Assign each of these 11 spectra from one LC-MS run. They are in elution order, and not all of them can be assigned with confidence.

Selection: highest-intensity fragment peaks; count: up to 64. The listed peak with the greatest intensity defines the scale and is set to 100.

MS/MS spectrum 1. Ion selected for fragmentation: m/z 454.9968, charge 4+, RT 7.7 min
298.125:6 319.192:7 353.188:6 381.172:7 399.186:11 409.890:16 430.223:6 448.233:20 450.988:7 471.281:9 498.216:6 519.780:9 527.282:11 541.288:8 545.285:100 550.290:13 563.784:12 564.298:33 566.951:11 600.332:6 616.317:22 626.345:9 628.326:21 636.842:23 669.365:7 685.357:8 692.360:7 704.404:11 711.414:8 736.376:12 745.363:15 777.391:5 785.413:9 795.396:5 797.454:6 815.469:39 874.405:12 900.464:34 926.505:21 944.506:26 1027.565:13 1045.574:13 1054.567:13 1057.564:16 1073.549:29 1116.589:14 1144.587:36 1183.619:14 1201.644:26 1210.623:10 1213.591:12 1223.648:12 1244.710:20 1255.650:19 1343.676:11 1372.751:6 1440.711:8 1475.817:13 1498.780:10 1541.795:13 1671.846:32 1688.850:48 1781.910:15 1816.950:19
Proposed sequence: KSVRKESKEEAPEATK (confidence 99%)
Bond coverage: 9 of 15
Order taken from the database: S2-S7, T15-K16
Peak annotations:
319.192 → y3 +ATK
448.233 → y4 +E
545.285 → y5 +P
616.317 → y6 +A
745.363 → y7 +E
874.405 → y8 +E
1688.850 → y15
815.469 → b7
1201.644 → b10 +KEE
636.842 → b11²⁺ +A
685.357 → b12²⁺ +P
1498.780 → b13 +E
785.413 → b14²⁺ +A
430.223 → y4-H2O
527.282 → y5-H2O
1671.846 → y15-NH3
711.414 → b6-NH3
797.454 → b7-H2O
926.505 → b8-NH3
1054.567 → b9-H2O
1183.619 → b10-H2O
1255.650 → b11-NH3
628.326 → b11-NH3²⁺
1816.950 → precursor
399.186 → int(PEAT)

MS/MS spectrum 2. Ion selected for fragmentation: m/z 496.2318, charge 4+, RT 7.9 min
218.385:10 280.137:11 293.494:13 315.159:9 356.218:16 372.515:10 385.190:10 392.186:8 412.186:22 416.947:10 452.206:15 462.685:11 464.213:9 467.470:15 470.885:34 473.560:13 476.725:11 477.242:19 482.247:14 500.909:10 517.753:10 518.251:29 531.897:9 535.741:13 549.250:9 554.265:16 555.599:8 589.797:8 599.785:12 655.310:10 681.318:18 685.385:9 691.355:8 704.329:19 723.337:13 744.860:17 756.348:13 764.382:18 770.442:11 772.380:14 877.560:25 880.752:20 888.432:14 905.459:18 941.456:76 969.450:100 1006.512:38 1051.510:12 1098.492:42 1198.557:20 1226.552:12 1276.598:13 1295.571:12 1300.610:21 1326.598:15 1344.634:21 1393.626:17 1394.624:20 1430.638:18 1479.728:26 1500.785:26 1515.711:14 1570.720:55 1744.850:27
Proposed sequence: M[Oxidation]VRRSEGHEQTTAAHAQG (confidence 90%)
Bond coverage: 6 of 17
Order taken from the database: M1-H8, H15-G18
Peak annotations:
412.186 → y4
554.265 → y6 +AA
655.310 → y7 +T
756.348 → y8 +T
969.450 → b8
1098.492 → b9 +E
1226.552 → b10 +Q
1570.720 → b14
385.190 → b3-H2O
315.159 → b5-NH3²⁺
905.459 → b8-CH4SO
476.725 → b8-NH3²⁺
941.456 → a8
1198.557 → a10
280.137 → int(AAH)

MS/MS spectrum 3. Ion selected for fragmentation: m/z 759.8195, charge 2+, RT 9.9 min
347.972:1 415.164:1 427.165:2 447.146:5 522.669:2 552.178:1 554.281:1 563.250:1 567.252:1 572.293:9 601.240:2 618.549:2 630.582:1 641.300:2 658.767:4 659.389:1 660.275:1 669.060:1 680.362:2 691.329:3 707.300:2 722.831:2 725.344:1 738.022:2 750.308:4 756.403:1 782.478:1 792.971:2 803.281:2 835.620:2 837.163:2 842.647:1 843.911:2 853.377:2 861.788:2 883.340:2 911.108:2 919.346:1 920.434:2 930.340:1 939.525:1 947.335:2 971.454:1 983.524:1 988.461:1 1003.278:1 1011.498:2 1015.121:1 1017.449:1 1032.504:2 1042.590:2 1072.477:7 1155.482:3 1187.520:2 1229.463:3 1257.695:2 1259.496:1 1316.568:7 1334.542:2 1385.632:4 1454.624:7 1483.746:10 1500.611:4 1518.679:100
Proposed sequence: SPM[Oxidation]DPGSDGSPGKSPS (confidence 99%)
Bond coverage: 9 of 15
Order taken from the database: S1-P2, P5-G6, S7-D8, G9-S10, P11-K13
Peak annotations:
572.293 → y6
1072.477 → y12
1187.520 → y13 +D
1334.542 → y14 +M[Oxidation]
447.146 → b4
601.240 → b6 +PG
803.281 → b8 +SD
947.335 → b10 +GS
1229.463 → b13 +PGK
1316.568 → b14 +S
658.767 → b14²⁺
707.300 → b15²⁺ +P
554.281 → y6-H2O
641.300 → y7-H2O
883.340 → b10-CH4SO
919.346 → a10

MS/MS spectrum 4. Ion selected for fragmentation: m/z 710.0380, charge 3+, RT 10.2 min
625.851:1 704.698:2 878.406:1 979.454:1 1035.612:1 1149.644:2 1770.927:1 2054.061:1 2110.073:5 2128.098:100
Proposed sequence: KKRPKPGGWNTGGSRYPGQG (confidence 60%)
Peak annotations:
878.406 → y9
979.454 → y10 +T
1035.612 → b9
1149.644 → b10 +N
625.851 → b11²⁺ +T
1770.927 → b16
2128.098 → precursor

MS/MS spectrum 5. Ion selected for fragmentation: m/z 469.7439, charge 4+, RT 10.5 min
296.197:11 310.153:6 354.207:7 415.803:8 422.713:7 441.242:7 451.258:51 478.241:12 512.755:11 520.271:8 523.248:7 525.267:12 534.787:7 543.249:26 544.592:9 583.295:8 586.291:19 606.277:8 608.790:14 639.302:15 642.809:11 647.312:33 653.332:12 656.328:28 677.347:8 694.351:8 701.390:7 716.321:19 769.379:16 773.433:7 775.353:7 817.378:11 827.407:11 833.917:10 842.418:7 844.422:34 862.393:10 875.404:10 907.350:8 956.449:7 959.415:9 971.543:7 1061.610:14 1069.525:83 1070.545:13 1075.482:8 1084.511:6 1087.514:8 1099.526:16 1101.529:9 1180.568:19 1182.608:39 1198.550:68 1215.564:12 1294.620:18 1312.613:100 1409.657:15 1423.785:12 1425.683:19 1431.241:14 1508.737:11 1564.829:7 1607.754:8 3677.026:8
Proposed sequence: LPQKSQRTQDENPVVH (confidence 90%)
Bond coverage: 6 of 15
Order taken from the database: L1-Q3, S5-D10, V14-H16
Peak annotations:
354.207 → y3 +VVH
451.258 → y4 +P
694.351 → y6 +EN
1409.657 → y12
769.379 → y13²⁺ +K
1182.608 → b10
656.328 → b11²⁺ +E
1425.683 → b12 +N
583.295 → b10-NH3²⁺
1294.620 → b11-NH3
647.312 → b11-H2O²⁺
296.197 → int(PVV)
441.242 → int(PQKS)

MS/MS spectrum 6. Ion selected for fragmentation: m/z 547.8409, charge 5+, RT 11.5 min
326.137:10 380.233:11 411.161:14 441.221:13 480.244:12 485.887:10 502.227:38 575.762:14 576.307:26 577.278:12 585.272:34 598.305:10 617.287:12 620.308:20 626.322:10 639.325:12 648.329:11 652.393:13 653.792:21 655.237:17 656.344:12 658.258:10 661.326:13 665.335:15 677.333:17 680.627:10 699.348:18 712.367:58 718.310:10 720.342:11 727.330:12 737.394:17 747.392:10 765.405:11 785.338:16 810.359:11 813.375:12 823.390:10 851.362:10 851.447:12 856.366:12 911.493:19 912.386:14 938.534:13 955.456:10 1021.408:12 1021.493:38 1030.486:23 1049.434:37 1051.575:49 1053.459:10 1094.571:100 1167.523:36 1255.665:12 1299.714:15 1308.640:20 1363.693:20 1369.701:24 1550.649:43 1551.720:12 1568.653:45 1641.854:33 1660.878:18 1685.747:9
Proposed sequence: HSGHELGHGHQEFDPDNEGELRHT (confidence 90%)
Bond coverage: 9 of 23
Order taken from the database: H1-L6, H8-G9, Q11-E12, P15-D16, N17-E18, G19-T24
Peak annotations:
712.367 → y6
955.456 → y8 +NE
1167.523 → y10 +PD
661.326 → b6
718.310 → b7 +G
912.386 → b9 +HG
1049.434 → b10 +H
653.792 → b12²⁺ +QE
727.330 → b13²⁺ +F
1568.653 → b14 +D
823.390 → y7-H2O
1053.459 → y9-NH3
575.762 → y10-NH3²⁺
1550.649 → b14-H2O
411.161 → int(SGHE)

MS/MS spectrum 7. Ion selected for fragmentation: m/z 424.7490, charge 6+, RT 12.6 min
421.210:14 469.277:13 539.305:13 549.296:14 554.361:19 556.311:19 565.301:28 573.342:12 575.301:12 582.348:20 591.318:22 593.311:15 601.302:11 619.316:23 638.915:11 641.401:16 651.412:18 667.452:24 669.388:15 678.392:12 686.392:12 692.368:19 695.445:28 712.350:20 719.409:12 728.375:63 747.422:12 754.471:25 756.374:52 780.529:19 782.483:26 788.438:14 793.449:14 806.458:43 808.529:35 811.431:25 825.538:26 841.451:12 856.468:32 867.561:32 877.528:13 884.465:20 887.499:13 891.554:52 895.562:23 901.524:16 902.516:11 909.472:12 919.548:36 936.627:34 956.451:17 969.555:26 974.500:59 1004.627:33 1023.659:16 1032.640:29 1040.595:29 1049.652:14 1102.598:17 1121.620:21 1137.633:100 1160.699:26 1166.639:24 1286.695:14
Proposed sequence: HSPSRKLILKPAIKYTRPTHLS (confidence 90%)
Bond coverage: 9 of 21
Order taken from the database: H1-R5, K6-L7, A12-I13, T16-S22
Peak annotations:
811.431 → y7
974.500 → y8 +Y
1102.598 → y9 +K
1286.695 → y11 +AI
692.368 → y12²⁺ +P
565.301 → b5
806.458 → b7 +KL
919.548 → b8 +I
1032.640 → b9 +L
1160.699 → b10 +K
793.449 → y7-H2O
956.451 → y8-H2O
747.422 → y13-H2O²⁺
788.438 → b7-H2O
901.524 → b8-H2O
902.516 → b8-NH3
891.554 → a8
1004.627 → a9
421.210 → int(YTR)
573.342 → int(PAIKY)
695.445 → int(PSRKLI)

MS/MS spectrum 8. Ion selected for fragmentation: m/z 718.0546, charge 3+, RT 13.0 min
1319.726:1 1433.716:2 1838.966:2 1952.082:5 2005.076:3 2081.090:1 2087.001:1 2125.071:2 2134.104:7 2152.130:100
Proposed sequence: AEIEKFDKSKLKKTETQE (confidence 90%)
Bond coverage: 3 of 17
Order taken from the database: E2-I3, E4-Q17
Peak annotations:
1838.966 → y15
2081.090 → y17 +EI
2005.076 → b17
2152.130 → precursor

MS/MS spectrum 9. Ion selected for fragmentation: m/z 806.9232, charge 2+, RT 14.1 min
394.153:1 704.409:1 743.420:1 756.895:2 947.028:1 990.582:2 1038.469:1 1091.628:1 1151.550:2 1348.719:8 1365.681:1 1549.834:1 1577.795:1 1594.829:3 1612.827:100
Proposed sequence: TYEQTSAKELITTK (confidence 90%)
Bond coverage: 8 of 13
Order taken from the database: T1-Y2, S6-K8, I11-T12, T13-K14
Peak annotations:
704.409 → y6
990.582 → y9 +SAK
1091.628 → y10 +T
1348.719 → y12 +EQ
394.153 → b3 +TYE
1038.469 → b9
1151.550 → b10 +L
1365.681 → b12 +IT
1612.827 → precursor

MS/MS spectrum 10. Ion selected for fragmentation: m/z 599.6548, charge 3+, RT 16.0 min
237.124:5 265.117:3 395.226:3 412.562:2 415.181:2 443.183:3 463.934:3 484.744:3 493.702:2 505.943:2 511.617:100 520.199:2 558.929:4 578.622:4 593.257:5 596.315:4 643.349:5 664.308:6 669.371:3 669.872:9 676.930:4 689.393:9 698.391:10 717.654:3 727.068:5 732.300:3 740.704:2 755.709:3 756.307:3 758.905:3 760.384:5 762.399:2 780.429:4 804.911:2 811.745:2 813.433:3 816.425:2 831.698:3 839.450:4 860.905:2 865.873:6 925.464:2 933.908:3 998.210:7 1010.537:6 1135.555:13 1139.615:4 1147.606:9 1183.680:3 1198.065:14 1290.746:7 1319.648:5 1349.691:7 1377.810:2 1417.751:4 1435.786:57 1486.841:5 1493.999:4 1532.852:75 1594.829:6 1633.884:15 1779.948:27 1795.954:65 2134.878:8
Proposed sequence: YTPPSLKAVQRIAESH (confidence 90%)
Bond coverage: 6 of 15
Order taken from the database: S5-K7, A8-I12, A13-H16
Peak annotations:
443.183 → y4
1010.537 → y9
669.872 → y12²⁺ +SLK
1435.786 → y13 +P
1532.852 → y14 +P
511.617 → y14³⁺
1633.884 → y15 +T
265.117 → b2 +YT
1417.751 → y13-H2O
669.371 → b12-NH3²⁺
237.124 → a2
395.226 → int(PPSL)

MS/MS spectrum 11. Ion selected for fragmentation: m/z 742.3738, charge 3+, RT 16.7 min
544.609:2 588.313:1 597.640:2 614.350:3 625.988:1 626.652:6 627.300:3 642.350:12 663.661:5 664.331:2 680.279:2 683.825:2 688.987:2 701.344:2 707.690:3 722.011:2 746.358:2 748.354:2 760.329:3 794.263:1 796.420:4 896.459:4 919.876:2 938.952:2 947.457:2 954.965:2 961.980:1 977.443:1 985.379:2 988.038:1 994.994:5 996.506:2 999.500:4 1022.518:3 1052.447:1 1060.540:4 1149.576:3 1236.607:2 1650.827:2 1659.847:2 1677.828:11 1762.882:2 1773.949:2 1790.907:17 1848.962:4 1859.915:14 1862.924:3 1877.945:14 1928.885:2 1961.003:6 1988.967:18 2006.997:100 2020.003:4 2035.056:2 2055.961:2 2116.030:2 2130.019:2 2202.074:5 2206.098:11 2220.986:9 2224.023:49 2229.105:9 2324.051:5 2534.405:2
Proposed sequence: VESRGLPGPEDDKPTVISELS (confidence 90%)
Bond coverage: 8 of 20
Order taken from the database: V1-L6, P7-G8, P9-E10, D11-V16
Peak annotations:
642.350 → b6
796.420 → b8 +PG
1022.518 → b10 +PE
1677.828 → b16
1790.907 → b17 +I
1877.945 → b18 +S
2006.997 → b19 +E
1060.540 → b20²⁺ +L
1859.915 → b18-H2O
1988.967 → b19-H2O
994.994 → b19-H2O²⁺
614.350 → a6

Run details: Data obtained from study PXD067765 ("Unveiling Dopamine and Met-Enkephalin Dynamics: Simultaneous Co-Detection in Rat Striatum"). The specimen is from Rattus norvegicus. Fast-scan cyclic voltammetry at carbon microelectrodes was used to co-detect dopamine and met-enkephalin release in rat striatal slices under electrical stimulation of varying parameters. Peptides released from slices were captured on C18 microbeads and analysed by mass spectrometry to validate the enkephalin signals. Released neuropeptides captured on C18 microbeads placed on striatal slices, eluted and analysed by nanoLC-nanoESI-TIMS-MS/MS on a Bruker timsTOF Pro 2. Conditions of this sample: material: striatal slice releasate; extract: C18 microbead capture. The peptides were measured without protease digestion. Acquired on timsTOF Pro 2.